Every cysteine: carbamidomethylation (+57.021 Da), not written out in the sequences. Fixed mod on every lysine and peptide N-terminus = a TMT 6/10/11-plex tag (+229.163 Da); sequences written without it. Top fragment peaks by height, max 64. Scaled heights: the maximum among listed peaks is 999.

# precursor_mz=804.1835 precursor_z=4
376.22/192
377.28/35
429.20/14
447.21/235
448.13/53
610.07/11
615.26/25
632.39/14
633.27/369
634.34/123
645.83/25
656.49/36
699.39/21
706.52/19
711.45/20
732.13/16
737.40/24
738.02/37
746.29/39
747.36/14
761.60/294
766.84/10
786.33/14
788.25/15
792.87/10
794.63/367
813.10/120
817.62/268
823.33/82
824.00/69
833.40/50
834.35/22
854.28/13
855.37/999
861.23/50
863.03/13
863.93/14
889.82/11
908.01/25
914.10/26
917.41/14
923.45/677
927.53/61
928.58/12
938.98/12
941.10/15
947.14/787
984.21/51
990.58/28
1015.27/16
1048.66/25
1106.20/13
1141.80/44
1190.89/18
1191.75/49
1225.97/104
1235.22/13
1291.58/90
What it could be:
  CLGIPNTAHFANVTQIEDAVSLWAK: 99%
Modified residues: only the fixed ones
Explained intensity: 28%
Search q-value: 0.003
Protein match: Splicing factor 3A subunit 3 (Sf3a3, Q9D554)
Location: 437-461
Organism: Mus musculus
Peak assignments: 376.22 is y1, 377.28 is y1 isotope, 447.21 is y2, 448.13 is y2 isotope, 615.26 is y3-H2O, 633.27 is y3, 634.34 is y3 isotope, 746.29 is y4, 747.36 is y4 isotope, 813.10 is b13++, 833.40 is y5, 834.35 is y5 isotope, 927.53 is b15++, 984.21 is b16++, 1048.66 is b17++, 1225.97 is b21-NH3++ or b21-H2O++, 1291.58 is b22++

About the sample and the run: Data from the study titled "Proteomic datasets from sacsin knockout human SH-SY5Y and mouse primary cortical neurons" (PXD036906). The biological material was derived from Mus musculus. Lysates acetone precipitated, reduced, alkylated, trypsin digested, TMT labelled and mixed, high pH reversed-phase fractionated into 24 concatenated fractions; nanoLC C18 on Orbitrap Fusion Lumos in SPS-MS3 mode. The protease used was trypsin. How were the ions fragmented? By CID. Fragment tolerance: 0.5 m/z.